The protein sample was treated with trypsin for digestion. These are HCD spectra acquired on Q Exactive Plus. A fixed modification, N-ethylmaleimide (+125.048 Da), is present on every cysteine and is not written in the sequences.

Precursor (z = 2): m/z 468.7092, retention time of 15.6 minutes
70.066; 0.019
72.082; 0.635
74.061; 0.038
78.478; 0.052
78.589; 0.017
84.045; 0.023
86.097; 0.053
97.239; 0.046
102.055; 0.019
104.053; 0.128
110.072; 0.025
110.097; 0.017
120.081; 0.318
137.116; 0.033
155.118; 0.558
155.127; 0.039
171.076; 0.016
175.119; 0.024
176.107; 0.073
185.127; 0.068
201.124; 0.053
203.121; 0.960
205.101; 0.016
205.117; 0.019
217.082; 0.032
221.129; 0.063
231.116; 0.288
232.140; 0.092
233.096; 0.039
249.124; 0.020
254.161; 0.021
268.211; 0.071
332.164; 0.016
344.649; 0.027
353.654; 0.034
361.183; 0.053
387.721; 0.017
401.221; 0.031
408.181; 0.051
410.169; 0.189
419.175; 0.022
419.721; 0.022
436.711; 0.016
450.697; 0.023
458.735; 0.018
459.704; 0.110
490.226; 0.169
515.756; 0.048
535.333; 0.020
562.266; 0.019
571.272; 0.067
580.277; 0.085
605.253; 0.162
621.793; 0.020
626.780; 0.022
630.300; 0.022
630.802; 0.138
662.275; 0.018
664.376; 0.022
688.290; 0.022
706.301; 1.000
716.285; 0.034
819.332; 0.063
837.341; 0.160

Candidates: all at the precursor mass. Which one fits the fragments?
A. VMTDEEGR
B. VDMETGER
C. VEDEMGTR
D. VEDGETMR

A, sequence VMTDEEGR.

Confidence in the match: 0.99
Matched peaks: 175.119 y1, 232.140 y2, 361.183 y3, 490.226 y4, 605.253 y5, 706.301 y6, 353.654 y6 2+, 837.341 y7, 419.175 y7 2+, 231.116 b2, 332.164 b3, 688.290 y6-H2O, 344.649 y6-H2O 2+, 819.332 y7-H2O, 410.169 y7-H2O 2+, 203.121 a2, 459.704 precursor-H2O 2+, 205.101 MT-CO internal, 217.082 TD internal, 233.096 MT internal, 72.082 immonium V, 74.061 immonium T, 84.045 immonium E-H2O, 102.055 immonium E, 104.053 immonium M